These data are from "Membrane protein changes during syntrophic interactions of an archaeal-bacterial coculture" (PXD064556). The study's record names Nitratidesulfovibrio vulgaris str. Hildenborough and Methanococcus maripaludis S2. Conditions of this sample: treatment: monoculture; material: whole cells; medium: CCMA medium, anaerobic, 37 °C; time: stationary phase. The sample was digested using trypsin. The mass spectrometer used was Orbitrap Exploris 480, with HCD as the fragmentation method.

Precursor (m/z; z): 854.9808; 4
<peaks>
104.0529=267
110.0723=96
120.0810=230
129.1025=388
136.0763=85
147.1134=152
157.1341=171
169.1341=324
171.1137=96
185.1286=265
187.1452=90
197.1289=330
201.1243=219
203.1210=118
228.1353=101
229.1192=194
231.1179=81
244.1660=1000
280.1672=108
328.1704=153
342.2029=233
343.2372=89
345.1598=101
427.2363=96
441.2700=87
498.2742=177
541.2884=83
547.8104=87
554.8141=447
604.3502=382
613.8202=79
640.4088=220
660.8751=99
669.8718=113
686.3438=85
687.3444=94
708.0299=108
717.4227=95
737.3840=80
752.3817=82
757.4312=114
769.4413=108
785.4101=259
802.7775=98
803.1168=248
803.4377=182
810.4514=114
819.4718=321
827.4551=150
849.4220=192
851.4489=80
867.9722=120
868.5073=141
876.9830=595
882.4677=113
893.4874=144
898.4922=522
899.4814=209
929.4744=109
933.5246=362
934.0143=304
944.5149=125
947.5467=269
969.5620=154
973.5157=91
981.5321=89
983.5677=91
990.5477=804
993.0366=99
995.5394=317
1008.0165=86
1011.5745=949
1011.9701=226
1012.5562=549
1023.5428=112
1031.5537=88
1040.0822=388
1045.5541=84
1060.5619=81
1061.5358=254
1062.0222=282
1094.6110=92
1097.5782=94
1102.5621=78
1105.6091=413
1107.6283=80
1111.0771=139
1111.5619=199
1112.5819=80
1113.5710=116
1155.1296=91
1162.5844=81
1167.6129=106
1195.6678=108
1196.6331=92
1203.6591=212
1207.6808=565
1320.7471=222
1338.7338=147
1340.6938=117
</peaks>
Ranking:
#1 IAEDEKVLLPVMVNLDGFILTHTVEPVTVPK, high
Calculated mass: 3415.8677 Da; Matched intensity: 64%; Backbone bonds with an ion: 22 of 30; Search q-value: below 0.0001; Source protein: Pyruvate synthase subunit PorA (porA, Q6LX47); Location: 153-183; Residues the ladder does not order: I1-A2, E3-K6, G17-F18, T21-H22, P26-T28
Fragment assignments:
  244.17 y2
  1011.57 b9
  990.55 y18^2
  876.98 y16^2
  1207.68 b11
  898.49 b8
  554.81 b10^2
  1105.61 b20^2
  1040.08 y19^2
  129.10 y1-H2O
  604.35 b11^2
  933.52 y17^2
  197.13 PV internal
  169.13 PV-CO internal
  819.47 y15^2
  104.05 imm M
  185.13 b2
  785.41 b7
  803.12 y22^3 M+1
  120.08 imm F
  1320.75 y12
  640.41 y6
  201.12 TV internal
  1203.66 y22^2
  229.12 LD internal
  157.13 a2
  969.56 y9
  328.17 PVM internal
  147.11 y1
  1338.73 b12
  868.51 y8
  867.97 y16-H2O^2
  203.12 VM-CO internal
  810.45 y15-H2O^2
  669.87 b12^2
  769.44 y7
  345.16 MVN internal
  228.14 NL internal
  660.88 y12^2
  802.78 y22^3
  110.07 imm H
  427.24 PVMV internal
  717.42 y13^2
  1155.13 y21^2
  981.53 y18-H2O^2
  343.24 y3
  1031.55 y19-NH3^2
  686.34 b6
  231.12 VM internal